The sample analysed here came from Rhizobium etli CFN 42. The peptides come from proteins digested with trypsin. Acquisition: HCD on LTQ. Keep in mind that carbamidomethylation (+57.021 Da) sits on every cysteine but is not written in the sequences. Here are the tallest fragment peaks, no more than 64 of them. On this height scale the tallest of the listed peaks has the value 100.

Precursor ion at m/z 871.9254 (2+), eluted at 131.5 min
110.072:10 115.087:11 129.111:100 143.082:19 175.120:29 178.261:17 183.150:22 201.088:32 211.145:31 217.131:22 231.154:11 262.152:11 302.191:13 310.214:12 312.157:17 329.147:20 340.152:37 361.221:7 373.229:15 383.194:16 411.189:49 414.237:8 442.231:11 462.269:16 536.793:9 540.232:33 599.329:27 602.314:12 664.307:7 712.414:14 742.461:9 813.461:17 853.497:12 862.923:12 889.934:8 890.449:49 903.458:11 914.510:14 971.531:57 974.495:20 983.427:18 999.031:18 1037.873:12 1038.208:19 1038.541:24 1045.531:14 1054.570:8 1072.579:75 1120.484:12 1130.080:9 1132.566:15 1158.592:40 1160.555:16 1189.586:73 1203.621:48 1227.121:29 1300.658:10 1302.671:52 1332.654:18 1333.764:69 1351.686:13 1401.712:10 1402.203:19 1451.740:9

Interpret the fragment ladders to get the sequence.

Precursor m/z 871.9254, charge 2+, neutral mass 1741.836 Da.

From the C-terminus, the y series, with water plus one proton (19.018) as its origin:
y1 175.120: +156.102 = R
y2 262.152: +87.032 = S
y3 361.221: +99.069 = V
y4 462.269: +101.048 = T
y5 599.329: +137.060 = H
y6 712.414: +113.085 = L/I
y7 813.461: +101.047 = T
y8 914.510: +101.049 = T
y9 971.531: +57.021 = G
y10 1072.579: +101.048 = T
y11 1203.621: +131.042 = M
y12 1332.654: +129.033 = E
Delta mass, final y ion to intact peptide (MH+): 410.19 = a gap of unknown composition

b fragments, read from the N-terminus, starting with one proton (1.007):
b 340.152: +339.145 = a gap of unknown composition
b 411.189: +71.037 = A
b 540.232: +129.043 = E

These steps get as far as (339.145 Da)AEMTGTTLHTVSR, leaving the gaps open. Read L as L or I.

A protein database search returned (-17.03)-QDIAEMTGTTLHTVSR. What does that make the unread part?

(-17.03)-QDI weighs 339.143, for the gap of 339.145.
The whole peptide comes to 1741.830 Da, against 1741.836 measured.

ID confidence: 99%
Interpreted peaks: [(1072.58, "y10"), (971.53, "y9"), (411.19, "b4"), (1203.62, "y11"), (340.15, "b3"), (540.23, "b5"), (175.12, "y1"), (599.33, "y5"), (1332.65, "y12"), (813.46, "y7"), (312.16, "a3"), (462.27, "y4"), (383.19, "a4"), (712.41, "y6"), (914.51, "y8"), (602.31, "y11 2+"), (862.92, "precursor-H2O 2+"), (262.15, "y2"), (110.07, "imm. H"), (536.79, "y10 2+"), (1054.57, "y10-H2O"), (361.22, "y3")]